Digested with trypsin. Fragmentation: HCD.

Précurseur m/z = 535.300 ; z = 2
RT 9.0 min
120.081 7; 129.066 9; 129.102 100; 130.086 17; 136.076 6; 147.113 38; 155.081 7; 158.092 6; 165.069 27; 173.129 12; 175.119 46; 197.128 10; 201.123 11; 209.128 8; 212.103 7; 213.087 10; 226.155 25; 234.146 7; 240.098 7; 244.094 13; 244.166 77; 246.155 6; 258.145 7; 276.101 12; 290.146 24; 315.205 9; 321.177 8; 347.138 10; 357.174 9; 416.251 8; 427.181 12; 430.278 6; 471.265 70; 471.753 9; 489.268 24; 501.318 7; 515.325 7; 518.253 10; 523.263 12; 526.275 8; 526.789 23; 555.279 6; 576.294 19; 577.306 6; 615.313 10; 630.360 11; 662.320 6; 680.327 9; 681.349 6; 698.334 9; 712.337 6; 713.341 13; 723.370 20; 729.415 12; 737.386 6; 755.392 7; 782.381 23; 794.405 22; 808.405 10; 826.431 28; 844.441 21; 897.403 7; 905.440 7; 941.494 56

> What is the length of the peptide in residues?
Its length is 10 residues.

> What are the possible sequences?
1) KPDVDVTAPK [0.99]

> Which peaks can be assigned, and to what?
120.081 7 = n/a; 129.066 9 = n/a; 129.102 100 = y1-H2O; 130.086 17 = y1-NH3; 136.076 6 = n/a; 147.113 38 = y1; 155.081 7 = n/a; 158.092 6 = n/a; 165.069 27 = n/a; 173.129 12 = n/a; 175.119 46 = n/a; 197.128 10 = n/a; 201.123 11 = n/a; 209.128 8 = b2-NH3; 212.103 7 = n/a; 213.087 10 = n/a; 226.155 25 = b2; 234.146 7 = n/a; 240.098 7 = n/a; 244.094 13 = n/a; 244.166 77 = y2; 246.155 6 = n/a; 258.145 7 = n/a; 276.101 12 = n/a; 290.146 24 = n/a; 315.205 9 = y3; 321.177 8 = n/a; 347.138 10 = n/a; 357.174 9 = n/a; 416.251 8 = y4; 427.181 12 = internal PDVD; 430.278 6 = n/a; 471.265 70 = n/a; 471.753 9 = n/a; 489.268 24 = n/a; 501.318 7 = n/a; 515.325 7 = y5; 518.253 10 = n/a; 523.263 12 = n/a; 526.275 8 = n/a; 526.789 23 = p-NH3(2+); 555.279 6 = b5; 576.294 19 = n/a; 577.306 6 = n/a; 615.313 10 = n/a; 630.360 11 = n/a; 662.320 6 = n/a; 680.327 9 = n/a; 681.349 6 = n/a; 698.334 9 = n/a; 712.337 6 = n/a; 713.341 13 = n/a; 723.370 20 = n/a; 729.415 12 = y7; 737.386 6 = b7-H2O; 755.392 7 = b7; 782.381 23 = n/a; 794.405 22 = n/a; 808.405 10 = n/a; 826.431 28 = b8; 844.441 21 = y8; 897.403 7 = n/a; 905.440 7 = n/a; 941.494 56 = y9
Another precursor seems to contribute: M(+15.99)QAFSPASSK [z=2] - y2 234.15, b2 276.10, y3 321.18, b3 347.14, y5 489.27, y7 723.37, y8 794.41